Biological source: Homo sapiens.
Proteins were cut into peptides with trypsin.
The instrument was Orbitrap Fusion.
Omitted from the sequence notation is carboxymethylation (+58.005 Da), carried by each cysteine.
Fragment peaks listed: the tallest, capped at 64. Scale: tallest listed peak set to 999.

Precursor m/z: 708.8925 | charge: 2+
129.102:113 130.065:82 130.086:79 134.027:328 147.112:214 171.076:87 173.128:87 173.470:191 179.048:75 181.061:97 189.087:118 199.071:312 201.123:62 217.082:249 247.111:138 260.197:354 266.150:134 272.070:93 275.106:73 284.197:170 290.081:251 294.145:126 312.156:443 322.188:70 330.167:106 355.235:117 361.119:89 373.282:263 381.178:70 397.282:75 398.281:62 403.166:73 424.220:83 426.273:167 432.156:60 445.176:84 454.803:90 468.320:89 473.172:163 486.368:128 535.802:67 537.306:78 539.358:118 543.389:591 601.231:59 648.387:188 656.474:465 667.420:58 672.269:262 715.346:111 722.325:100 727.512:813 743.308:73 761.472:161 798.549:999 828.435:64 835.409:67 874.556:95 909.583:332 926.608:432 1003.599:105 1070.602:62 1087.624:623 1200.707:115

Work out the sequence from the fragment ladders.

Since the precursor at m/z 708.8925 has charge 2+, its neutral mass is 1415.770 Da.

y series (read from the C-terminus; start 19.018, water plus a proton):
y1 147.112: +128.094 = K
y2 260.197: +113.085 = L/I
y3 373.282: +113.085 = L/I
y4 486.368: +113.086 = L/I
y5 543.389: +57.021 = G
y6 656.474: +113.085 = L/I
y7 727.512: +71.038 = A
y8 798.549: +71.037 = A
y9 926.608: +128.059 = Q
y10 1087.624: +161.016 = C(+58.01)
y11 1200.707: +113.083 = L/I
Mass difference, last y ion to MH+: 216.07 = maybe D + T, or E + S; order not shown

b ladder, read from the N-terminal end, beginning with a proton (1.007):
b2 217.082: +216.075 = maybe D + T, or E + S; order not shown
b3 330.167: +113.085 = L/I

Result: {216.075}LCQAALGLLLK, incomplete where a mass is shown. Mass does not tell L from I, so L stands for either.

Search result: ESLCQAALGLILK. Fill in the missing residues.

ES accounts for the 216.075 gap (calc. 216.075).
Its calculated mass is 1415.769 Da, and the precursor gives 1415.770.

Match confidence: very high
Assignments: 147.112 [y1] | 260.197 [y2] | 373.282 [y3] | 486.368 [y4] | 543.389 [y5] | 656.474 [y6] | 727.512 [y7] | 798.549 [y8] | 926.608 [y9] | 1087.624 [y10] | 1200.707 [y11] | 217.082 [b2] | 330.167 [b3] | 129.102 [y1-H2O] | 130.086 [y1-NH3] | 909.583 [y9-NH3] | 1070.602 [y10-NH3] | 535.802 [y10-NH3²⁺] | 199.071 [b2-H2O] | 312.156 [b3-H2O] | 473.172 [b4-H2O] | 601.231 [b5-H2O] | 672.269 [b6-H2O] | 743.308 [b7-H2O] | 189.087 [a2] | 173.128 [internal SL-CO] | 201.123 [internal SL] | 247.111 [internal LC-CO] | 275.106 [internal LC] | 284.197 [internal LGL] | 290.081 [internal CQ] | 355.235 [internal ALGL] | 361.119 [internal CQA] | 397.282 [internal LGLI] | 403.166 [internal LCQ] | 432.156 [internal CQAA]